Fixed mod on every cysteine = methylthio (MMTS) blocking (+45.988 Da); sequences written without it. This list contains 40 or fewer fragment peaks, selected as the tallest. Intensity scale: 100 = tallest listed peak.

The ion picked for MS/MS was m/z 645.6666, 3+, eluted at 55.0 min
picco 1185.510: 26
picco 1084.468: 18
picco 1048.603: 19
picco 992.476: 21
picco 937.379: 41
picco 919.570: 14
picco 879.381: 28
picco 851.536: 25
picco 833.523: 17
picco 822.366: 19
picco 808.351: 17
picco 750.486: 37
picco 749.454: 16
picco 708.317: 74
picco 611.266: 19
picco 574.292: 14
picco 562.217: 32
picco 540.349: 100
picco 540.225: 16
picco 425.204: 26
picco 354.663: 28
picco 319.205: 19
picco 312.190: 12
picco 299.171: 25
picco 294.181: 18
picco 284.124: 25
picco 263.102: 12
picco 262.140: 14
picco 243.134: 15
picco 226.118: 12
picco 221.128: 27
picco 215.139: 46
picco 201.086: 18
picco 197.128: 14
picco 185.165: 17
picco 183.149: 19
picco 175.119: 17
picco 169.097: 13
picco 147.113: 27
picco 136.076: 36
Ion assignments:
y1: 147.11
y2: 262.14
y3: 425.20
y4: 540.23
y5: 611.27
y6: 708.32
y6++: 354.66
y7: 822.37
y8: 937.38
y9: 1084.47
y10: 1185.51
b5: 540.35
b6++: 319.21
b7: 750.49
b8: 851.54
b8-H2O: 833.52
PA internal: 169.10
LT-H2O internal: 197.13
LT internal: 215.14
FD internal: 263.10
PAD internal: 284.12
PLT-H2O internal: 294.18
QGL internal: 299.17
PLT internal: 312.19
PADYD internal: 562.22
Y immonium: 136.08
What it could be:
  KQGLLPLTFDNPADYDK [almost certain, 99%]
Modifications: none; Precursor error: -0.3 ppm; Share of listed intensity explained: 74%; Backbone bonds with an ion: 12 of 16; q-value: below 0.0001; Order not shown by the fragments: K1-L5

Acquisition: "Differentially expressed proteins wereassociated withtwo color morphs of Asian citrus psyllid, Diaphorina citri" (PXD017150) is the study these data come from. In terms of species, the sample is from Diaphorina citri. For digestion, trypsin was used. The mass spectrometer used for acquisition was Q Exactive.